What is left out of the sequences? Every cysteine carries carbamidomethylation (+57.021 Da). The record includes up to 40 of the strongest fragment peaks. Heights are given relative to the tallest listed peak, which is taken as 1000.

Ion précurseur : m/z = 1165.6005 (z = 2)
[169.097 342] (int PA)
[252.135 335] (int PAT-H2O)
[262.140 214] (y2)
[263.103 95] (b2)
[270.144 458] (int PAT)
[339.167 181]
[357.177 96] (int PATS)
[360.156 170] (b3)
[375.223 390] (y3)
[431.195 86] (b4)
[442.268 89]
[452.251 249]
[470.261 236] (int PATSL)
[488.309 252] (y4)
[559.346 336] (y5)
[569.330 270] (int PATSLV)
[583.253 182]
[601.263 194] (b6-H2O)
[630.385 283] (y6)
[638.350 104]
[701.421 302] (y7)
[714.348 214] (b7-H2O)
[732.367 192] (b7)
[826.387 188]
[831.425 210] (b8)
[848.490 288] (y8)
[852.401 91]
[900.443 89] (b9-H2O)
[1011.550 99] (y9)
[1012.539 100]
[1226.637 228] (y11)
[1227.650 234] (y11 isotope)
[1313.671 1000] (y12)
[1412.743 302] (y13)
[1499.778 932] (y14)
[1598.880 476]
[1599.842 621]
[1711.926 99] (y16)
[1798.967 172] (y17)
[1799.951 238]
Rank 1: DFPATSLVSVSSQYFAAAILDK
Confidence: 99%
Formula: C107H164N24O34
Error: +1.0 ppm
Matched intensity: 76%
Backbone bonds with an ion: 18 of 21
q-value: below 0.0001
Source protein: Membrane protein insertase YidC (yidC, Q6MGL3)
Species: Bdellovibrio bacteriovorus
Measured neutral mass: 2329.186 Da
Order not shown by the fragments: D1-F2, S12-Q13, D21-K22

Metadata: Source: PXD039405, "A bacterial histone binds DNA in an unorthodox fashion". Recorded for this sample: organism: Bdellovibrio bacteriovorus; material: cells; extract: whole cell extract; method: Q Exactive, HCD, 120 min gradient. Digestion of the proteins employed trypsin. Fragmentation type: HCD.